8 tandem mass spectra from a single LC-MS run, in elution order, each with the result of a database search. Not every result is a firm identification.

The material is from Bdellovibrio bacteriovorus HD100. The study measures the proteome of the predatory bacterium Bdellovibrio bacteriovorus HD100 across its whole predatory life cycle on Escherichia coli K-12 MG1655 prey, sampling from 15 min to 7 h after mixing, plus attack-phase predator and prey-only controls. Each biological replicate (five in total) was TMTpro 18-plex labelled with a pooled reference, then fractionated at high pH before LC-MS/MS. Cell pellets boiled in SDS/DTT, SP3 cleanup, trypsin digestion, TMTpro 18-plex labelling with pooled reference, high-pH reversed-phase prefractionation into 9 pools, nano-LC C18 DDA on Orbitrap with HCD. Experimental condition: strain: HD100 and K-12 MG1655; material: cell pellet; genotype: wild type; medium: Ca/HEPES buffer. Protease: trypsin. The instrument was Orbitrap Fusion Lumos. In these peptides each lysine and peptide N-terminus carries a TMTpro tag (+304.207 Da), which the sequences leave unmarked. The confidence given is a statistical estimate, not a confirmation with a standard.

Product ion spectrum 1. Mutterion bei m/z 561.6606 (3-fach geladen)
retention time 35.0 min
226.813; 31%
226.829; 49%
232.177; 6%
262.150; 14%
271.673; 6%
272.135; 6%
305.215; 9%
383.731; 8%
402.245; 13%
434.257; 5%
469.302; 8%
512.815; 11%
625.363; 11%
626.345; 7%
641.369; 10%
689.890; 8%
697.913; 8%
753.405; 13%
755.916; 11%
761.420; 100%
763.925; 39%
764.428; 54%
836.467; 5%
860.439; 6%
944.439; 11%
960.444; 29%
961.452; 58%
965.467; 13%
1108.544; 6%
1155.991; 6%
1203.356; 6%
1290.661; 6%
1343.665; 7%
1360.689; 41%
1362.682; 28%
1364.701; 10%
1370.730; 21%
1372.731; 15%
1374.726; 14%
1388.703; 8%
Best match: EKASQELNR
Estimated confidence: fairly confident
Chemical formula: C59[13C]14H125N17[15N]4O23 | Explained intensity: 11% | Source protein: Outer membrane efflux protein (tolC, Q6MP65)
Annotation:
226.813; 31% [?]
226.829; 49% [?]
232.177; 6% [?]
262.150; 14% [?]
271.673; 6% [?]
272.135; 6% [y2-NH3]
305.215; 9% [tag ion]
383.731; 8% [?]
402.245; 13% [y3]
434.257; 5% [b1]
469.302; 8% [b3^2]
512.815; 11% [b4^2]
625.363; 11% [y8^2]
626.345; 7% [?]
641.369; 10% [b6^2]
689.890; 8% [?]
697.913; 8% [b7^2]
753.405; 13% [?]
755.916; 11% [?]
761.420; 100% [?]
763.925; 39% [?]
764.428; 54% [?]
836.467; 5% [?]
860.439; 6% [?]
944.439; 11% [?]
960.444; 29% [?]
961.452; 58% [?]
965.467; 13% [?]
1108.544; 6% [?]
1155.991; 6% [?]
1203.356; 6% [?]
1290.661; 6% [?]
1343.665; 7% [?]
1360.689; 41% [?]
1362.682; 28% [?]
1364.701; 10% [?]
1370.730; 21% [?]
1372.731; 15% [?]
1374.726; 14% [?]
1388.703; 8% [?]

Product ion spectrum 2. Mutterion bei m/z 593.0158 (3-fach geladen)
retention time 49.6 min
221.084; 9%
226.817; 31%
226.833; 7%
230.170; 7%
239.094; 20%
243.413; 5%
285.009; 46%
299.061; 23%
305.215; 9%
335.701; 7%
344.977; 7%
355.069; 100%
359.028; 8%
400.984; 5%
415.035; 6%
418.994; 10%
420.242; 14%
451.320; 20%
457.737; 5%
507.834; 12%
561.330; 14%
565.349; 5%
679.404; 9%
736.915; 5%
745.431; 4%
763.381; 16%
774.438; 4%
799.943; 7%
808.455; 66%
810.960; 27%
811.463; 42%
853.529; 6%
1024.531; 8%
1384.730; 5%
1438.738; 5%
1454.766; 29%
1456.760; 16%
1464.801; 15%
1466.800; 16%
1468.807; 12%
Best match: DVEDMKK
Estimated confidence: fairly confident
Chemical formula: C59[13C]21H136N12[15N]6O23S | Explained intensity: 13% | Source protein: ATP-binding protein of ABC transporter (gldA, Q6MP43)
Annotation:
221.084; 9% [?]
226.817; 31% [?]
226.833; 7% [?]
230.170; 7% [?]
239.094; 20% [?]
243.413; 5% [?]
285.009; 46% [?]
299.061; 23% [?]
305.215; 9% [tag ion]
335.701; 7% [?]
344.977; 7% [?]
355.069; 100% [?]
359.028; 8% [?]
400.984; 5% [?]
415.035; 6% [?]
418.994; 10% [?]
420.242; 14% [b1]
451.320; 20% [y1]
457.737; 5% [?]
507.834; 12% [y3^2]
561.330; 14% [?]
565.349; 5% [y4^2]
679.404; 9% [y6^2]
736.915; 5% [?]
745.431; 4% [?]
763.381; 16% [b4]
774.438; 4% [?]
799.943; 7% [?]
808.455; 66% [?]
810.960; 27% [?]
811.463; 42% [?]
853.529; 6% [?]
1024.531; 8% [?]
1384.730; 5% [?]
1438.738; 5% [?]
1454.766; 29% [?]
1456.760; 16% [?]
1464.801; 15% [?]
1466.800; 16% [?]
1468.807; 12% [?]

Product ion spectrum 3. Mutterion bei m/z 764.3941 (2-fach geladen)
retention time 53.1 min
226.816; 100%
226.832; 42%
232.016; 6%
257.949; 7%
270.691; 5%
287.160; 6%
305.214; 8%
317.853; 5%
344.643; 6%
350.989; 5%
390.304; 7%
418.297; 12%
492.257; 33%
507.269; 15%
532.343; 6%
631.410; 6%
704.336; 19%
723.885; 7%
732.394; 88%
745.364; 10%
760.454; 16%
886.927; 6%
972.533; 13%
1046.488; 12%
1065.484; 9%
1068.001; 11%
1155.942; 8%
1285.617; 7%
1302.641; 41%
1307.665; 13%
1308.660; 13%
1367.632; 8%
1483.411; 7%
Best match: INVEPDYM[Oxidation]AR
Estimated confidence: fairly confident
Chemical formula: C60[13C]7H107N15[15N]2O21S | Explained intensity: 39% | Source protein: Riboflavin synthase (ribB, Q6MIV7)
Annotation:
226.816; 100% [?]
226.832; 42% [?]
232.016; 6% [?]
257.949; 7% [?]
270.691; 5% [?]
287.160; 6% [?]
305.214; 8% [tag ion]
317.853; 5% [?]
344.643; 6% [?]
350.989; 5% [?]
390.304; 7% [a1]
418.297; 12% [b1]
492.257; 33% [y4-CH4SO]
507.269; 15% [?]
532.343; 6% [b2]
631.410; 6% [b3]
704.336; 19% [y6-CH4SO]
723.885; 7% [?]
732.394; 88% [precursor-CH4SO^2]
745.364; 10% [?]
760.454; 16% [b4]
886.927; 6% [?]
972.533; 13% [b6]
1046.488; 12% [y9-CH4SO]
1065.484; 9% [?]
1068.001; 11% [?]
1155.942; 8% [?]
1285.617; 7% [?]
1302.641; 41% [?]
1307.665; 13% [?]
1308.660; 13% [?]
1367.632; 8% [?]
1483.411; 7% [?]

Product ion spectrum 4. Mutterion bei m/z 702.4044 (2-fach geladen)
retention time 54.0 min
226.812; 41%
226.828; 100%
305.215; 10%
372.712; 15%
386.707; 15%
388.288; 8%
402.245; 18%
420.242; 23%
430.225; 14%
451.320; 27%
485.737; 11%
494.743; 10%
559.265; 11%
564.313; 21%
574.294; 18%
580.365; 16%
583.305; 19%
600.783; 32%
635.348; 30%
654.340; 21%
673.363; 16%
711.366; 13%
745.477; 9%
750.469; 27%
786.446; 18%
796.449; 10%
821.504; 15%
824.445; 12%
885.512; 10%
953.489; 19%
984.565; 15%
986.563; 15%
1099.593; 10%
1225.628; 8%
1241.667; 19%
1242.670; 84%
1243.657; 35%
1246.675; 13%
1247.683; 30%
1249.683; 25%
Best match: DYAGLEK
Estimated confidence: confident
Chemical formula: C51[13C]14H104N10[15N]4O19 | Explained intensity: 28% | Source protein: Adventurous gliding motility protein U (AZI86_10310, A0A150WSN9)
Annotation:
226.812; 41% [?]
226.828; 100% [?]
305.215; 10% [tag ion]
372.712; 15% [?]
386.707; 15% [?]
388.288; 8% [?]
402.245; 18% [y5-H2O^2]
420.242; 23% [b1]
430.225; 14% [?]
451.320; 27% [y1]
485.737; 11% [?]
494.743; 10% [?]
559.265; 11% [?]
564.313; 21% [?]
574.294; 18% [?]
580.365; 16% [y2]
583.305; 19% [b2]
600.783; 32% [?]
635.348; 30% [?]
654.340; 21% [b3]
673.363; 16% [?]
711.366; 13% [b4]
745.477; 9% [?]
750.469; 27% [y4]
786.446; 18% [?]
796.449; 10% [a5]
821.504; 15% [y5]
824.445; 12% [b5]
885.512; 10% [?]
953.489; 19% [b6]
984.565; 15% [y6]
986.563; 15% [?]
1099.593; 10% [?]
1225.628; 8% [?]
1241.667; 19% [?]
1242.670; 84% [?]
1243.657; 35% [?]
1246.675; 13% [?]
1247.683; 30% [?]
1249.683; 25% [?]

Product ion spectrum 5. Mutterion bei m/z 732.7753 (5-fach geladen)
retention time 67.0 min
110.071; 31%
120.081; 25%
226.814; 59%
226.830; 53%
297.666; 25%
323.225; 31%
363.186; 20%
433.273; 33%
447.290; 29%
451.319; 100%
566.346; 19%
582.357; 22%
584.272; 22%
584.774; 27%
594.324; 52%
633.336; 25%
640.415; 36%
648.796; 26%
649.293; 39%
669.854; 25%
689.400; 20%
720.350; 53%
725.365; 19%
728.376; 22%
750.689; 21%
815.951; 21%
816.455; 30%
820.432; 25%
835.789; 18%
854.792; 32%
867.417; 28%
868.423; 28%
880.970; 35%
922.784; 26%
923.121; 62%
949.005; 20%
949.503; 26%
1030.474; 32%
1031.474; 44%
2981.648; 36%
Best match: AAM[Oxidation]MASSEGGMDIEEVAEHNPDAIKK
Estimated confidence: tentative
Annotation:
110.071; 31% [imm H]
120.081; 25% [?]
226.814; 59% [?]
226.830; 53% [?]
297.666; 25% [?]
323.225; 31% [?]
363.186; 20% [?]
433.273; 33% [?]
447.290; 29% [b2]
451.319; 100% [y1]
566.346; 19% [?]
582.357; 22% [?]
584.272; 22% [?]
584.774; 27% [?]
594.324; 52% [b3]
633.336; 25% [?]
640.415; 36% [y6^2]
648.796; 26% [?]
649.293; 39% [?]
669.854; 25% [?]
689.400; 20% [?]
720.350; 53% [?]
725.365; 19% [b4]
728.376; 22% [?]
750.689; 21% [?]
815.951; 21% [?]
816.455; 30% [?]
820.432; 25% [?]
835.789; 18% [?]
854.792; 32% [?]
867.417; 28% [?]
868.423; 28% [?]
880.970; 35% [?]
922.784; 26% [?]
923.121; 62% [?]
949.005; 20% [?]
949.503; 26% [?]
1030.474; 32% [?]
1031.474; 44% [?]
2981.648; 36% [?]

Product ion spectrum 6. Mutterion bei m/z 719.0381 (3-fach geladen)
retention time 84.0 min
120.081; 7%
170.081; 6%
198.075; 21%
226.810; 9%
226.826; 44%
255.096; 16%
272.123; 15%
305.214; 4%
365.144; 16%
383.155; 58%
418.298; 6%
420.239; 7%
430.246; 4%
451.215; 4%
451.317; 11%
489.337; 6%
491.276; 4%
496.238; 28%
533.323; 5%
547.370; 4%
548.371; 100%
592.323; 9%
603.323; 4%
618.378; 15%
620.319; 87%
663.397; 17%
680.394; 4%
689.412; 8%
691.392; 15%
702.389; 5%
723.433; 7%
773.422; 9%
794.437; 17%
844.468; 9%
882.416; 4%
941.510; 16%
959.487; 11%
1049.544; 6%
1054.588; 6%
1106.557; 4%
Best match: ALEATSGDFDAAVEWLR
Estimated confidence: fairly confident
Chemical formula: C90[13C]7H148N22[15N]2O31 | Explained intensity: 14% | Source protein: Elongation factor Ts (tsf, A0A150WQ18)
Annotation:
120.081; 7% [imm F]
170.081; 6% [?]
198.075; 21% [?]
226.810; 9% [?]
226.826; 44% [?]
255.096; 16% [?]
272.123; 15% [?]
305.214; 4% [tag ion]
365.144; 16% [?]
383.155; 58% [?]
418.298; 6% [?]
420.239; 7% [?]
430.246; 4% [?]
451.215; 4% [?]
451.317; 11% [?]
489.337; 6% [b2]
491.276; 4% [?]
496.238; 28% [?]
533.323; 5% [?]
547.370; 4% [?]
548.371; 100% [?]
592.323; 9% [?]
603.323; 4% [y4]
618.378; 15% [b3]
620.319; 87% [?]
663.397; 17% [?]
680.394; 4% [?]
689.412; 8% [b4]
691.392; 15% [?]
702.389; 5% [y5]
723.433; 7% [?]
773.422; 9% [y6]
794.437; 17% [?]
844.468; 9% [y7]
882.416; 4% [?]
941.510; 16% [?]
959.487; 11% [y8]
1049.544; 6% [b8]
1054.588; 6% [?]
1106.557; 4% [y9]

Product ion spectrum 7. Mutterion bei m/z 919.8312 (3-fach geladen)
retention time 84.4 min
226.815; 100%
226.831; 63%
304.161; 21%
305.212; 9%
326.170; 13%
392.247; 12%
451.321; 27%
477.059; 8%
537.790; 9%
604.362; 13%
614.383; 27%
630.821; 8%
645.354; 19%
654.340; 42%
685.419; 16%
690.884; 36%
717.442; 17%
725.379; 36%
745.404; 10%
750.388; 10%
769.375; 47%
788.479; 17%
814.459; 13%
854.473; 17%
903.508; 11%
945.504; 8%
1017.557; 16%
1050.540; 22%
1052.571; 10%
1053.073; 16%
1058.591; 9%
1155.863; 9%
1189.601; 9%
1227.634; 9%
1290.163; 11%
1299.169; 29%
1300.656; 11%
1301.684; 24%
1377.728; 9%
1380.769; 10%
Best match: SFDAPLDVLDSKTDVIEER
Estimated confidence: fairly confident
Chemical formula: C109[13C]14H199N25[15N]4O41 | Explained intensity: 34% | Source protein: Magnesium and cobalt transport protein (corA, Q6MP36)
Annotation:
226.815; 100% [?]
226.831; 63% [?]
304.161; 21% [y2]
305.212; 9% [tag ion]
326.170; 13% [internal-PLD]
392.247; 12% [b1]
451.321; 27% [?]
477.059; 8% [?]
537.790; 9% [?]
604.362; 13% [?]
614.383; 27% [?]
630.821; 8% [?]
645.354; 19% [y5]
654.340; 42% [b3]
685.419; 16% [?]
690.884; 36% [y9^2]
717.442; 17% [?]
725.379; 36% [b4]
745.404; 10% [?]
750.388; 10% [?]
769.375; 47% [?]
788.479; 17% [?]
814.459; 13% [?]
854.473; 17% [y12^2]
903.508; 11% [?]
945.504; 8% [?]
1017.557; 16% [?]
1050.540; 22% [b7]
1052.571; 10% [y16^2]
1053.073; 16% [y16^2 iso1]
1058.591; 9% [?]
1155.863; 9% [?]
1189.601; 9% [?]
1227.634; 9% [?]
1290.163; 11% [?]
1299.169; 29% [?]
1300.656; 11% [?]
1301.684; 24% [?]
1377.728; 9% [b10]
1380.769; 10% [y9]

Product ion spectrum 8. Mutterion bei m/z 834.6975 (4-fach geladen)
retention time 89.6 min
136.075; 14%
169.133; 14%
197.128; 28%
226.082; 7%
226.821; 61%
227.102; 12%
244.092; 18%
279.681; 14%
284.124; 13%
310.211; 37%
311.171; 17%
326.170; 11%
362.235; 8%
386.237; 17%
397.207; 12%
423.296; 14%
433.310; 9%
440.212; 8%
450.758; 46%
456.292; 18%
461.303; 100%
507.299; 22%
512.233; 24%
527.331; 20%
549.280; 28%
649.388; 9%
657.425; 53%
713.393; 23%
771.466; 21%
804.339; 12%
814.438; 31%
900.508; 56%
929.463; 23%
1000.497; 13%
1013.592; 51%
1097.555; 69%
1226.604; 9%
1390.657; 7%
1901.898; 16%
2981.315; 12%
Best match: GVPVNELPVILPEVADYEPADTGEAPLAR
Estimated confidence: confident
Chemical formula: C144[13C]7H240N34[15N]2O48 | Explained intensity: 79% | Source protein: Leucine--tRNA ligase (leuS, Q6MQU3)
Annotation:
136.075; 14% [imm Y]
169.133; 14% [internal-VP-CO]
197.128; 28% [internal-VP]
226.082; 7% [internal-NE-H2O]
226.821; 61% [?]
227.102; 12% [internal-PE]
244.092; 18% [internal-NE]
279.681; 14% [?]
284.124; 13% [internal-PAD]
310.211; 37% [internal-LPV]
311.171; 17% [internal-PVN]
326.170; 11% [internal-PEV]
362.235; 8% [b1]
386.237; 17% [?]
397.207; 12% [internal-PEVA]
423.296; 14% [internal-LPVI]
433.310; 9% [a2]
440.212; 8% [internal-PVNE]
450.758; 46% [?]
456.292; 18% [y4]
461.303; 100% [b2]
507.299; 22% [?]
512.233; 24% [internal-PEVAD]
527.331; 20% [y5]
549.280; 28% [y11^2]
649.388; 9% [internal-PVILPE]
657.425; 53% [b4]
713.393; 23% [y7]
771.466; 21% [b5]
804.339; 12% [?]
814.438; 31% [y8]
900.508; 56% [b6]
929.463; 23% [y9]
1000.497; 13% [y10]
1013.592; 51% [b7]
1097.555; 69% [y11]
1226.604; 9% [y12]
1390.657; 7% [?]
1901.898; 16% [?]
2981.315; 12% [?]